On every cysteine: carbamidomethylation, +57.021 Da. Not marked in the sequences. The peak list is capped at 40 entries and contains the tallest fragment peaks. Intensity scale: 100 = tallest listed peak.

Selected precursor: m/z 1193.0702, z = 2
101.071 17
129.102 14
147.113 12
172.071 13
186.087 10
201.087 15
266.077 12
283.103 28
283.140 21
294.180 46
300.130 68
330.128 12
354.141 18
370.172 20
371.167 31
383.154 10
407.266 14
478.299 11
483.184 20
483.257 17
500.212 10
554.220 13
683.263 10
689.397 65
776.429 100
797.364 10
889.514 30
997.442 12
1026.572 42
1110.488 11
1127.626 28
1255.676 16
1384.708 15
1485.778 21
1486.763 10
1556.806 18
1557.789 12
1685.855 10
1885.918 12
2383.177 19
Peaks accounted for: y1 147.113; y2 294.180; y3 407.266; y4 478.299; y6 689.397; y7 776.429; y8 889.514; y9 1026.572; y10 1127.626; y11 1255.676; y12 1384.708; y13 1485.778; y14 1556.806; y15 1685.855; y17 1885.918; b2 172.071; b3 300.130; b4 371.167; b5 500.212; y1-H2O 129.102; b3-NH3 283.103; b4-NH3 354.141; b5-NH3 483.184; b6-NH3 554.220; b7-NH3 683.263; GQ internal 186.087; AE internal 201.087; PNA internal 283.140; EAE internal 330.128; SPNA internal 370.172; imm Q 101.071
Peptide call: NGQAEAEEATEQTHISPNAIFK (0.99)
PTMs: none
Formula: C101H157N29O38
Calculated mass: 2384.1244 Da
Precursor mass error: +0.6 ppm
Bonds covered: 18 of 21
Order not shown by the fragments: N1-G2, A6-E7, P17-N18

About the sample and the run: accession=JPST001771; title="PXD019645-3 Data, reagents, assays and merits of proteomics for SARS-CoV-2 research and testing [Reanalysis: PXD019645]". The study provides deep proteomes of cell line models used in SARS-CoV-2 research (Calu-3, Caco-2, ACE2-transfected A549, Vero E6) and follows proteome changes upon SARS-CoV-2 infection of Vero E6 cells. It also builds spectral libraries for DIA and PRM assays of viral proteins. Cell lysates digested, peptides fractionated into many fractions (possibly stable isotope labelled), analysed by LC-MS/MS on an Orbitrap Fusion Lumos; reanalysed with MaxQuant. Protease for the digest: trypsin. Measured on Orbitrap Fusion Lumos.